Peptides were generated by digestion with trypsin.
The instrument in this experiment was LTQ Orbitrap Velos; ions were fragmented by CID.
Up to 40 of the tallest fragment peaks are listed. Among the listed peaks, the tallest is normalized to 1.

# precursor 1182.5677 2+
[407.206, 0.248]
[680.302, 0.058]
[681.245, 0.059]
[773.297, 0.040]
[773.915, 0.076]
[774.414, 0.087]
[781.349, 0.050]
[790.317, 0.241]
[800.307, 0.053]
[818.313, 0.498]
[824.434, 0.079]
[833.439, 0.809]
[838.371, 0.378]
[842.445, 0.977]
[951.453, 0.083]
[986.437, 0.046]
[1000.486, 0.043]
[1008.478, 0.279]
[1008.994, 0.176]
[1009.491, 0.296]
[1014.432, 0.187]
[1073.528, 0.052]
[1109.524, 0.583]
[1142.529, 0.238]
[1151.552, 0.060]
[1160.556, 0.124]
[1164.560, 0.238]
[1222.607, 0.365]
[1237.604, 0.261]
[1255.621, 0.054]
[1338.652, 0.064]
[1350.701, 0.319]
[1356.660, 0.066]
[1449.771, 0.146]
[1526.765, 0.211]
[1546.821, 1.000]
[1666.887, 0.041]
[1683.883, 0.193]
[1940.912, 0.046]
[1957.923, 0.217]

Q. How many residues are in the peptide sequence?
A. The peptide is 22 residues long.

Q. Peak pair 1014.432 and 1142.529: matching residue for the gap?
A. Here the gap is 128.097, a match for lysine (K) with its residue mass of 128.095.

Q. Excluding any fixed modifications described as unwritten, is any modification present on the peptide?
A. Nope.

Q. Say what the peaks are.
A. 1546.821 = y15; 842.445 = y16^2; 833.439 = y16-H2O^2; 1109.524 = y11; 818.313 = b7; 838.371 = y8; 1222.607 = y12; 1350.701 = y13; 1009.491 = y19^2 isotope; 1008.478 = y10; 1237.604 = b11-H2O; 407.206 = y3; 790.317 = a7; 1142.529 = b10; 1957.923 = b19; 1526.765 = b14; 1683.883 = y16; 1014.432 = b9; 1008.994 = y19^2; 1449.771 = y14; 774.414 = y15^2 isotope; 951.453 = y9; 773.915 = y15^2; 1356.660 = b12; 1338.652 = b12-H2O; 680.302 = y6; 1255.621 = b11; 800.307 = b7-H2O; 781.349 = y7; 986.437 = a9; 1940.912 = b19-NH3; 1000.486 = y19-NH3^2

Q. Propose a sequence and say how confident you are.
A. AFEMSDHPVKITGIGTGTDTMR
ID confidence: 99%
Competing matches: none close

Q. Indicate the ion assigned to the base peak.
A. The m/z 1546.821 peak is y15, meaning the last 15 residues (PVKITGIGTGTDTMR), charge 1+.